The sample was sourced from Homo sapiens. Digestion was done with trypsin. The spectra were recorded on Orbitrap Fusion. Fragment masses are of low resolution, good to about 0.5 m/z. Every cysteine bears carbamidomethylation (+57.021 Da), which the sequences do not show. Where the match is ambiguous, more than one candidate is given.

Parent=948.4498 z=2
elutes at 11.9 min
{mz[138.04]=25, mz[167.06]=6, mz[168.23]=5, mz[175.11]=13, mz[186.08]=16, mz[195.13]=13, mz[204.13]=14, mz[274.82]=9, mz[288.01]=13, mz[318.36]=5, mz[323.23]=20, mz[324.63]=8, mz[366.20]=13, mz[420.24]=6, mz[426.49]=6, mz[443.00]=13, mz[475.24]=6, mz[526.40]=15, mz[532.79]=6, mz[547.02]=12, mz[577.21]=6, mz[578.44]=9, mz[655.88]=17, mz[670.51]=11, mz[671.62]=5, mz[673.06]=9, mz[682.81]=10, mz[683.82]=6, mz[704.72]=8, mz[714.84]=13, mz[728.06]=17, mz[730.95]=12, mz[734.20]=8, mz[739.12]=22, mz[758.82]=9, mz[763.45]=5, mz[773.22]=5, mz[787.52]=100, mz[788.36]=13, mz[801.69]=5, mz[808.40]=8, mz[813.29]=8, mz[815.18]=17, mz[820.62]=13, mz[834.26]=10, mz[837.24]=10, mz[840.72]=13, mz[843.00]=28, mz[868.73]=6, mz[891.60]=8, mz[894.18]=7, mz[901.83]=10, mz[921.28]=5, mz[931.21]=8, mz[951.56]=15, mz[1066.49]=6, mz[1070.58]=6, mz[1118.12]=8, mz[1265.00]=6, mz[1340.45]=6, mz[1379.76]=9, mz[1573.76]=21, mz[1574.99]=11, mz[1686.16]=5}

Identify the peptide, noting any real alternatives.
GHQPPPEMAGHSLASSHR
Confidence: 0.99

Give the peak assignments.
| m/z | ion |
|---|---|
| 175.11 | y1 |
| 951.56 | y9 |
| 577.21 | y11++ |
| 1379.76 | y13 |
| 739.12 | y14++ |
| 1573.76 | y15 |
| 787.52 | y15++ |
| 195.13 | b2 |
| 323.23 | b3 |
| 420.24 | b4 |
| 167.06 | a2 |
| 670.51 | y6 or b13++ |

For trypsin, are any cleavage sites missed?
Missed cleavages: none.